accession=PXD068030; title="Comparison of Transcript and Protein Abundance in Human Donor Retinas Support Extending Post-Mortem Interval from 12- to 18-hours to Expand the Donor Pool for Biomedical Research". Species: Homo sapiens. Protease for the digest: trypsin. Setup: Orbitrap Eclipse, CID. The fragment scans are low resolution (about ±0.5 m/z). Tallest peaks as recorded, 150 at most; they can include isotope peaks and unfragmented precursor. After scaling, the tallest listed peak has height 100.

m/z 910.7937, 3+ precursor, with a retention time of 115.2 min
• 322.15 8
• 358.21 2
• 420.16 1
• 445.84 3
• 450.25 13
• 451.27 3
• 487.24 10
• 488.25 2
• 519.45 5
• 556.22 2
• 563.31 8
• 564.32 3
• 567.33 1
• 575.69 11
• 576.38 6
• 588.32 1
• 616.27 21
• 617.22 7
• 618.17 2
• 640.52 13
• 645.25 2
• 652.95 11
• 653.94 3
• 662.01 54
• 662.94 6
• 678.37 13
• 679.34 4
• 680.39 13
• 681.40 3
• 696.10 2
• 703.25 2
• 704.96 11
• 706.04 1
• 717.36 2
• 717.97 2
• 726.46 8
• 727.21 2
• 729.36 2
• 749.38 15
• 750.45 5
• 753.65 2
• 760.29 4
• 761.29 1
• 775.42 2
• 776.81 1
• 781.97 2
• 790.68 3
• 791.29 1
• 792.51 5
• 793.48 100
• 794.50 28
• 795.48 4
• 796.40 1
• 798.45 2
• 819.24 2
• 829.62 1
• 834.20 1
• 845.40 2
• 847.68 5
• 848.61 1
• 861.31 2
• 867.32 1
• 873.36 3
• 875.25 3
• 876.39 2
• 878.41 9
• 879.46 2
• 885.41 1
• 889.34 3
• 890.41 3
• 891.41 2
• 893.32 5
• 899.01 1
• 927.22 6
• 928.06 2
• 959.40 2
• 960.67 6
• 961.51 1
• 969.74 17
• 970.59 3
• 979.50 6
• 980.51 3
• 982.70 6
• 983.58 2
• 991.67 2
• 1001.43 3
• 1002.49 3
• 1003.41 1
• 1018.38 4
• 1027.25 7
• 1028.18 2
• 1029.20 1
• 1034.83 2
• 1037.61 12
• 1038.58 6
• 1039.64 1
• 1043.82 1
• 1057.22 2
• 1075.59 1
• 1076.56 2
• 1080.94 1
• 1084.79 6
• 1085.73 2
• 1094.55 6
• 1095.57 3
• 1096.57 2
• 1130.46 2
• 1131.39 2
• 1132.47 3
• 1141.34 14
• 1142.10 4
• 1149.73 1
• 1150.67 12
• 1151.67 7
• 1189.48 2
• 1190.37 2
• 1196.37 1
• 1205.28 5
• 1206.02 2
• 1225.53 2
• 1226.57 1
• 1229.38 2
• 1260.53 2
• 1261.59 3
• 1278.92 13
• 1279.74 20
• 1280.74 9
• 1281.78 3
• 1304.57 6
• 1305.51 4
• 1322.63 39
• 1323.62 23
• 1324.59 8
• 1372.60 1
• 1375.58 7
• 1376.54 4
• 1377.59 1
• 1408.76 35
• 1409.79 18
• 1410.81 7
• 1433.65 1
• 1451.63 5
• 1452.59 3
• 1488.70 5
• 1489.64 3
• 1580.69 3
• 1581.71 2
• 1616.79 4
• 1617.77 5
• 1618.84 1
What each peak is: 322.15 -> y2, 450.25 -> y3, 451.27 -> y3+i, 563.31 -> y4, 564.32 -> y4+i, 640.52 -> b8(2+), 652.95 -> y11-H2O(2+), 662.01 -> y11(2+), 678.37 -> y5, 679.34 -> y5+i, 680.39 -> b3, 681.40 -> b3+i, 704.96 -> b9(2+), 726.46 -> y12(2+), 749.38 -> y6, 750.45 -> y6+i, 793.48 -> b4, 794.50 -> b4+i, 878.41 -> y7, 879.46 -> y7+i, 969.74 -> y16(2+), 979.50 -> y8, 980.51 -> y8+i, 1037.61 -> b6, 1038.58 -> b6+i, 1094.55 -> y9, 1095.57 -> y9+i, 1141.34 -> b17(2+), 1150.67 -> b7, 1151.67 -> b7+i, 1278.92 -> b19(2+), 1279.74 -> b8, 1280.74 -> b8+i, 1304.57 -> y11-H2O, 1305.51 -> y11-H2O+i, 1322.63 -> y11, 1323.62 -> y11+i, 1408.76 -> b9, 1409.79 -> b9+i, 1451.63 -> y12, 1452.59 -> y12+i, 1580.69 -> y13, 1581.71 -> y13+i
Sequence: [+304.2071]-DFLLPFLEEPMDTEADLQFR (confidence 99%)
Mods: a TMTpro tag on the N-terminus
Theoretical neutral mass: 2729.3583 Da
Explained intensity: 65%
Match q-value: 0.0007
Protein match: 26S proteasome non-ATPase regulatory subunit 3 (PSMD3, O43242)
Taxon: Homo sapiens
Precursor neutral mass: 2729.359 Da
Stretches of unproven order: D1-L3, P5-F6, P10-M11